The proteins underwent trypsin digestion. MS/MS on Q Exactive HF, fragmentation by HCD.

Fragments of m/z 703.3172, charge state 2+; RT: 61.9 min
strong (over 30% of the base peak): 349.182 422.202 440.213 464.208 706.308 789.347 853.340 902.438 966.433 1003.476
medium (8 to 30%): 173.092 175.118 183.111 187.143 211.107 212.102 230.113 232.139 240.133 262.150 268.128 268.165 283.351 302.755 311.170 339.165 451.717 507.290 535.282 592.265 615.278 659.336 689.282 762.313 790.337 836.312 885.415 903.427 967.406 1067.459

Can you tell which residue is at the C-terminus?
R (arginine).

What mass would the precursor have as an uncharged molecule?
From (m/z − 1.00728) × 2 we get 1404.620 Da.

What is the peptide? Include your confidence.
[-17.0265]-QVGATLM[+15.9949]NQDSSR
Probability: 0.99
Other contenders: none

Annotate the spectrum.
706.308  y6
853.340  y7
422.202  b5-H2O
789.347  y7-CH4SO
440.213  b5
349.182  y3
966.433  y8
464.208  y4
1003.476  y9-CH4SO
175.118  y1
212.102  internal GAT-H2O
311.170  a4
339.165  b4
268.128  b3
592.265  y5
535.282  b6-H2O
230.113  internal GAT
211.107  b2
689.282  y6-NH3
836.312  y7-NH3
262.150  y2
183.111  a2
173.092  internal AT
240.133  a3

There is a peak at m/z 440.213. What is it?
The ion b5 gives the peak at m/z 440.213; it corresponds to the first 5 residues (QVGAT), charge 1+.

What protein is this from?
Kinesin-like protein FLA10 (FLA10, P46869), residues 204 to 216.

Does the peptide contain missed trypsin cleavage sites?
None.